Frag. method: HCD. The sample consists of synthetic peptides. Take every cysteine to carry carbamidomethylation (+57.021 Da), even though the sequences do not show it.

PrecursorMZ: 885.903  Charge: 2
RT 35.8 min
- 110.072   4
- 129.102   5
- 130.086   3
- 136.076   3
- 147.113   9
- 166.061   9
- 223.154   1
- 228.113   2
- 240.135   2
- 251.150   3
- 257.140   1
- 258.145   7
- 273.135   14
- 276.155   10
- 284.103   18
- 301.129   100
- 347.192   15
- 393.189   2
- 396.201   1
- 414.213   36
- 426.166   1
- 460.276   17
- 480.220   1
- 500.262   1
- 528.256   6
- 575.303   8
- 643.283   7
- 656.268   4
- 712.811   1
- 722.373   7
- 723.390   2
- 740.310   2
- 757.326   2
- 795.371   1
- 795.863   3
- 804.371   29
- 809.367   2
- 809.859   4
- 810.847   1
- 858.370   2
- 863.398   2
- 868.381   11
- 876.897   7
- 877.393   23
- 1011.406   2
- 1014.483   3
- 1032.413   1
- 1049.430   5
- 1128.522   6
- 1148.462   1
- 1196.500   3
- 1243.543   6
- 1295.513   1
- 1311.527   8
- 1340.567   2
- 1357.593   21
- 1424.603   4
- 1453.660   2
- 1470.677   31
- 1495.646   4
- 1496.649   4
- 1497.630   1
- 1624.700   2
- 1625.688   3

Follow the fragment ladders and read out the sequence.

Neutral mass 1769.791 Da (precursor m/z 885.903, 2+).

y series, reading in from the C-terminus, initial value water plus a proton (19.018):
y1 147.113: +128.095 = K
y2 276.155: +129.042 = E
y3 347.192: +71.037 = A
y4 460.276: +113.084 = L/I
y5 575.303: +115.027 = D
y6 722.373: +147.070 = F
y8 1014.483: +292.110 = a gap, perhaps E + Y
y9 1128.522: +114.039 = N
y10 1243.543: +115.021 = D
y11 1357.593: +114.050 = N
y12 1470.677: +113.084 = L/I
Final y -> MH+: 300.12 = a gap, perhaps H + Y, or N + W

Reading the b ions from the N-terminus, with a proton (1.007) as the start:
b2 301.129: +300.122 = a gap, perhaps H + Y, or N + W
b3 414.213: +113.084 = L/I
b4 528.256: +114.043 = N
b5 643.283: +115.027 = D
b6 757.326: +114.043 = N
b8 1049.430: +292.104 = a gap, perhaps E + Y
b9 1196.500: +147.070 = F
b10 1311.527: +115.027 = D
b11 1424.603: +113.076 = L/I
b12 1495.646: +71.043 = A
b13 1624.700: +129.054 = E
Remainder from the last b ion to MH+ minus water: 128.09 = K

Partial sequence: [300.122]LNDN[292.104]FDLAEK. I and L are not distinguished.

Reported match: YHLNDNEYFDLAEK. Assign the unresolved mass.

Gap 300.122 -> YH (300.122)
Gap 292.104 -> EY (292.106)
Its calculated mass is 1769.790 Da, and the precursor gives 1769.791.

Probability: 99%
Ion assignments:
- 147.113: y1 +K
- 276.155: y2 +E
- 347.192: y3 +A
- 460.276: y4 +L
- 575.303: y5 +D
- 722.373: y6 +F
- 1014.483: y8 +EY
- 1128.522: y9 +N
- 1243.543: y10 +D
- 1357.593: y11 +N
- 1470.677: y12 +L
- 804.371: y13(2+) +H
- 301.129: b2 +YH
- 414.213: b3 +L
- 528.256: b4 +N
- 643.283: b5 +D
- 757.326: b6 +N
- 1049.430: b8 +EY
- 1196.500: b9 +F
- 1311.527: b10 +D
- 656.268: b10(2+)
- 1424.603: b11 +L
- 712.811: b11(2+)
- 1495.646: b12 +A
- 1624.700: b13 +E
- 129.102: y1-18
- 130.086: y1-17
- 258.145: y2-18
- 1340.567: y11-17
- 1453.660: y12-17
- 795.371: y13-18(2+)
- 795.863: y13-17(2+)
- 396.201: b3-18
- 1032.413: b8-17
- 273.135: a2
- 500.262: a4
- 876.897: parent-18(2+)
- 877.393: parent-17(2+)
- 223.154: internal HL-28
- 251.150: internal HL
- 426.166: internal YFD
- 480.220: internal HLND
- 110.072: imm(H)
- 136.076: imm(Y)
- 1496.649: b12 M+1